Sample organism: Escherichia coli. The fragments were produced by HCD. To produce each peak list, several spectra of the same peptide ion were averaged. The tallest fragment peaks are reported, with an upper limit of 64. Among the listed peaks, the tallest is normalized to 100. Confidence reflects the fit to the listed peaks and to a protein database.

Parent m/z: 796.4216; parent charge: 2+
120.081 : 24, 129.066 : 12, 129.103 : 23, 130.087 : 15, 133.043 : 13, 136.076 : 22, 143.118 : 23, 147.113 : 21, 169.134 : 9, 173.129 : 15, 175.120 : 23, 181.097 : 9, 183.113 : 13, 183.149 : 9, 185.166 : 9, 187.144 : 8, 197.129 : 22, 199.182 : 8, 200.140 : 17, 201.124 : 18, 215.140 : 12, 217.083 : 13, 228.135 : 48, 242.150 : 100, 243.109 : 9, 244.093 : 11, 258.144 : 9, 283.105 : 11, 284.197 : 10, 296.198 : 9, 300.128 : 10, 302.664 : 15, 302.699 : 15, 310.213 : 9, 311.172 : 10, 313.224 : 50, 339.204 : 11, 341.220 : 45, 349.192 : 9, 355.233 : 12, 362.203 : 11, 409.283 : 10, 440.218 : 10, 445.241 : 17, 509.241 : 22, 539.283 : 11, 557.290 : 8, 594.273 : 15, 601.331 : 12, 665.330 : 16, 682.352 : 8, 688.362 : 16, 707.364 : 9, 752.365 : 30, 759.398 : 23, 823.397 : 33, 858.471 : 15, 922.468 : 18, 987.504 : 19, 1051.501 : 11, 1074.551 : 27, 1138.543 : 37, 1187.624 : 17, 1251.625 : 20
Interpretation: IGAVLSEVASGVM(ox)NTK 0.99
Molecular formula: C67H118N18O24S; Theoretical neutral mass: 1590.8287 Da; Matched intensity: 60%; Source protein: Uncharacterized protein YfdP (yfdP, P76512); Residues: 25-40; Organism: Escherichia coli
Annotation:
242.150,b3
313.224,a4
228.135,internal GAV
341.220,b4
1138.543,y11
823.397,y8
752.365,y7
1074.551,y11-CH4SO
759.398,y8-CH4SO
129.103,y1-H2O
143.118,a2
509.241,y4
147.113,y1
1251.625,y12
987.504,y10-CH4SO
922.468,y9
1187.624,y12-CH4SO
445.241,y4-CH4SO
665.330,y6
688.362,y7-CH4SO
858.471,y9-CH4SO
130.087,y1-NH3
601.331,y6-CH4SO
1051.501,y10
362.203,y3
284.197,internal AVL
258.144,internal VAS